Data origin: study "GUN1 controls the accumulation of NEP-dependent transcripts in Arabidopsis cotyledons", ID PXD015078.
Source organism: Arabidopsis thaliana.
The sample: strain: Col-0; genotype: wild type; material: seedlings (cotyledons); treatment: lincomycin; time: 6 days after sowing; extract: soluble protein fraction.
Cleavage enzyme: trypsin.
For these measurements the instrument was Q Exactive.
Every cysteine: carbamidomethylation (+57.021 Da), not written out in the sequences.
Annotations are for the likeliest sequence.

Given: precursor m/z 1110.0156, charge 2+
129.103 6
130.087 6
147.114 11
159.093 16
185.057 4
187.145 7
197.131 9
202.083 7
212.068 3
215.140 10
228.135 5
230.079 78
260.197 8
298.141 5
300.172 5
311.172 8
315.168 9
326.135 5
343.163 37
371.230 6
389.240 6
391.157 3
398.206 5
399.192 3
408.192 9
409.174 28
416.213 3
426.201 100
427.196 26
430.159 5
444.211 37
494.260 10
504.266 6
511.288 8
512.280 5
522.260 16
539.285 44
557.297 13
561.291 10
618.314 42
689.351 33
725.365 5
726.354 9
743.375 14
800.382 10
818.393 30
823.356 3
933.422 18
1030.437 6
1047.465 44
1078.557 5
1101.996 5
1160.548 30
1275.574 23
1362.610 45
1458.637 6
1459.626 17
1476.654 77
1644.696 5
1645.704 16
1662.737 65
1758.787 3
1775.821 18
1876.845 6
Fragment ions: {"147.114": "y1 +K", "260.197": "y2 +I", "389.240": "y3 +E", "504.266": "y4 +D", "561.291": "y5 +G", "618.314": "y6 +G", "689.351": "y7 +A", "818.393": "y8 +E", "933.422": "y9 +D", "1047.465": "y10 +N", "1160.548": "y11 +I", "1275.574": "y12 +D", "1362.610": "y13 +S", "1476.654": "y14 +N", "1662.737": "y15 +W", "1775.821": "y16 +L", "230.079": "b2 +DN", "343.163": "b3 +L", "444.211": "b4 +T", "557.297": "b5 +L", "743.375": "b6 +W", "129.103": "y1-H2O", "130.087": "y1-NH3", "371.230": "y3-H2O", "800.382": "y8-H2O", "1030.437": "y10-NH3", "1458.637": "y14-H2O", "1459.626": "y14-NH3", "1645.704": "y15-NH3", "823.356": "y15-NH3++", "1758.787": "y16-NH3", "212.068": "b2-H2O", "326.135": "b3-NH3", "426.201": "b4-H2O", "539.285": "b5-H2O", "725.365": "b6-H2O", "726.354": "b6-NH3", "202.083": "a2", "315.168": "a3", "416.213": "a4", "187.145": "int. LT-CO", "197.131": "int. LT-H2O", "215.140": "int. LT", "228.135": "int. NL", "300.172": "int. LW", "430.159": "int. NDEA", "159.093": "imm W"}
Candidate: DNLTLWNSDINDEAGGDEIK (very strong)
Modifications: none; Calculated mass: 2218.0026 Da; Error: +6.3 ppm; Bond coverage: 18 of 19; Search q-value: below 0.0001; Protein: 14-3-3-like protein GF14 nu (GRF7, Q96300); Location: 229-248; Protein's organism: Arabidopsis thaliana; Measured neutral mass: 2218.017 Da